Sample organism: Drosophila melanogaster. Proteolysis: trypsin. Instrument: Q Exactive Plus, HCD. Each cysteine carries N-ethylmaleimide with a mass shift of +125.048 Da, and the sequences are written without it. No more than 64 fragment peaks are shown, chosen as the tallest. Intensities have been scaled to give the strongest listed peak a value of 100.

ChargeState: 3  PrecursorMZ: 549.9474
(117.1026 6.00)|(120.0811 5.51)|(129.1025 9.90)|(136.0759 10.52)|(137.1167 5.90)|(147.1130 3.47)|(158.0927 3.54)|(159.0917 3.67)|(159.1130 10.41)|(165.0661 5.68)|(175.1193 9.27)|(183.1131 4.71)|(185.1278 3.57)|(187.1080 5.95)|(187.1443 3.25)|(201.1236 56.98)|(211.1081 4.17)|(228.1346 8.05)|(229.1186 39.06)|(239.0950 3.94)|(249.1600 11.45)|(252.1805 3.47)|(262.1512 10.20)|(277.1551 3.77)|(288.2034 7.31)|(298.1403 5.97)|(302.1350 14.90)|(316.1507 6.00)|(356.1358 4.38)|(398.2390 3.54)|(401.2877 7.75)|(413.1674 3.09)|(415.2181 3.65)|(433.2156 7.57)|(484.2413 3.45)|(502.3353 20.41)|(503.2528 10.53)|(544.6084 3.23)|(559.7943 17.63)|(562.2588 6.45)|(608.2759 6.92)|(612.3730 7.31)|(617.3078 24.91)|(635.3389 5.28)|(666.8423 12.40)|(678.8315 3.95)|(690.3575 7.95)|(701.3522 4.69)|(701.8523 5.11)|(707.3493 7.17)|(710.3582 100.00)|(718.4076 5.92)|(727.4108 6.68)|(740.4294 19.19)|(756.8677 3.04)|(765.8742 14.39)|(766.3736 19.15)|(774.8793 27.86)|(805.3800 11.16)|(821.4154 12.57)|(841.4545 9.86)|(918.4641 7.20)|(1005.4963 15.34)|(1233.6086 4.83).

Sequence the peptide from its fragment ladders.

The precursor sits at m/z 549.9474 with charge 3+, so the neutral mass is 1646.820 Da.

y series from the C-terminal end, starting value H2O + H+ (19.018):
y1 175.1193: +156.1015 = R
y2 262.1512: +87.0319 = S
y4 433.2156: +171.0644 = a gap that could be G + N
y5 562.2588: +129.0432 = E
y6 690.3575: +128.0987 = K
y7 805.3800: +115.0225 = D
y8 918.4641: +113.0841 = L/I
y9 1005.4963: +87.0322 = S
y11 1233.6086: +228.1123 = a gap that could be D + L/I, or E + V, or M + P
From the end of the y ladder to the whole peptide (MH+): 414.22 = a gap, not read here

b series read N-terminus first; origin at a proton (1.007):
b2 229.1186: +228.1113 = a gap that could be D + L/I, or E + V, or M + P
b3 316.1507: +87.0321 = S
b4 415.2181: +99.0674 = V

Partial sequence: {228.1113}SV{228.1123}SLDKE{171.0644}SR. L = Leu or Ile.

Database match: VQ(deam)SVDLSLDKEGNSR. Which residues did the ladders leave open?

VQ(deam) weighs 228.111, for the gap of 228.1113.
DL weighs 228.111, for the gap of 228.1123.
GN weighs 171.064, for the gap of 171.0644.
Its calculated mass is 1646.811 Da, and the precursor gives 1646.820.

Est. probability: 0.99
Peak annotations: 158.0927 y1-17, 159.1130 internal-SV-28, 175.1193 y1, 187.1080 internal-SV, 201.1236 a2, 211.1081 b2-18, 229.1186 b2, 262.1512 y2, 298.1403 b3-18, 302.1350 internal-SVD, 316.1507 b3, 415.2181 b4, 433.2156 y4, 503.2528 y9(2+), 559.7943 y10(2+), 562.2588 y5, 617.3078 y11(2+), 666.8423 y12(2+), 690.3575 y6, 701.3522 y13-18(2+), 701.8523 y13-18(2+) M+1, 710.3582 y13(2+), 765.8742 y14-18(2+), 766.3736 y14-17(2+), 774.8793 y14(2+), 805.3800 y7, 918.4641 y8, 1005.4963 y9, 1233.6086 y11